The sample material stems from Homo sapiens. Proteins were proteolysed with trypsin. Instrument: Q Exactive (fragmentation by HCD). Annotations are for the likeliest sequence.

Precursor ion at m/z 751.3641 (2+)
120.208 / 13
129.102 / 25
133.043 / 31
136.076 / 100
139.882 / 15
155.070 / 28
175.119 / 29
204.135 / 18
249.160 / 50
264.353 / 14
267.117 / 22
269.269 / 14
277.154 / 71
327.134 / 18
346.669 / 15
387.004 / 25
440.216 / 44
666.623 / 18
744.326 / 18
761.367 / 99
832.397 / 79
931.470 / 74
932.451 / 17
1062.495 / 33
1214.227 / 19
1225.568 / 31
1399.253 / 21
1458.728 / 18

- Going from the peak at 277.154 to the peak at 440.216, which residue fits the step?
  Delta = 163.062; match: tyrosine (Y) (residue mass 163.063).

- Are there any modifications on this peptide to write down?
  Nope.

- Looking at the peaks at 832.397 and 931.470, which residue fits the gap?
  The match is valine (V): gap 99.073, residue mass 99.068.

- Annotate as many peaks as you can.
  * 175.119 = y1 +R
* 761.367 = y7
* 832.397 = y8 +A
* 931.470 = y9 +V
* 1062.495 = y10 +M
* 1225.568 = y11 +Y
* 277.154 = b2 +LY
* 440.216 = b3 +Y
* 744.326 = y7-NH3
* 249.160 = a2
* 327.134 = int. YY
* 136.076 = Y immonium

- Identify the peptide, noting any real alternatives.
  LYYMVAPSAEAMR
Assignment confidence: 99%

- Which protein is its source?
  Pleckstrin homology-like domain family B member 1 (PHLDB1, Q86UU1), residues 1347 to 1359.

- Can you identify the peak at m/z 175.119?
  The signal at m/z 175.119 corresponds to y1, namely the last residue (R), charge 1+.

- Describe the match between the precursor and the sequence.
  By calculation the m/z is 751.3625, which means an error of +2.1 ppm.

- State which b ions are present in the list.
  b2 and b3.